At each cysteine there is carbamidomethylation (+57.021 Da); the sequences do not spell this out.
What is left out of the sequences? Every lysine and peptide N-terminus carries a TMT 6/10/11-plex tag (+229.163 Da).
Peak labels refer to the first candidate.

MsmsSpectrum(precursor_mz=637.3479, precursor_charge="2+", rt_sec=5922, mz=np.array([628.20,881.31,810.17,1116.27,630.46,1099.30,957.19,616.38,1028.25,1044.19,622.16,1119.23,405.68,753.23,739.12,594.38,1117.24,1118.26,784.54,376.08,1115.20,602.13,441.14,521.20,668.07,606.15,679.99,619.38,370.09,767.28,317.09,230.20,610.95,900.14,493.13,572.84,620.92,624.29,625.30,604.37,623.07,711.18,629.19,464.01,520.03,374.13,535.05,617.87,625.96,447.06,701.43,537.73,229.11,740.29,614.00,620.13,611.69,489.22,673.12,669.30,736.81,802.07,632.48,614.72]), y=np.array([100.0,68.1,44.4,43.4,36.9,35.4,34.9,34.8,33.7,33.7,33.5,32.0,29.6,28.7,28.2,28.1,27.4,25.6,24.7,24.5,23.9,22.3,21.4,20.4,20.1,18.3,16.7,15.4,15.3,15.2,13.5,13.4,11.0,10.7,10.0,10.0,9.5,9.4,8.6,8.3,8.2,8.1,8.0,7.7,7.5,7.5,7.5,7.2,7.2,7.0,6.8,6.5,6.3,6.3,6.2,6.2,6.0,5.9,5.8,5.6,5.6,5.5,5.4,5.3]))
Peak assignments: b(1) (317.09), b(2) (374.13), y(4)-17 (447.06), y(4) (464.01), a(3) (493.13), y(5) (535.05), y(6) (606.15), prec-18^2 (628.20), b(4) (668.07), a(5) (711.18), b(5) (739.12), b(5) isotope (740.29), y(7) (753.23), b(6) (810.17), b(7) (881.31), y(8) (900.14), y(9) (957.19), b(8) (1028.25), b(9) (1099.30)
Assignment: SGFFAAAFAR [0.99]
Mods: only the fixed ones
Formula: C58[13C]4H89N14[15N]O14
Precursor mass error: -0.4 ppm
Matched intensity: 41%
Backbone bonds with an ion: 9 of 9
Protein match: Tubulin-specific chaperone C (Tbcc, Q8VCN9)
Organism: Mus musculus
Order not fixed by the main ion series: none

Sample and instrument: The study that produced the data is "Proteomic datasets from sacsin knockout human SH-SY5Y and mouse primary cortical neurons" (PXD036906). Derived from Mus musculus. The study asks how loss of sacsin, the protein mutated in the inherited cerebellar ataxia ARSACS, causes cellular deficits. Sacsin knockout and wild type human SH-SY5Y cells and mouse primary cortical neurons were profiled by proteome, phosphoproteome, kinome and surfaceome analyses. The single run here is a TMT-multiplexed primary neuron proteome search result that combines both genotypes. Proteolysis: trypsin. How were the ions fragmented? By CID. Fragment tolerance: 0.5 m/z.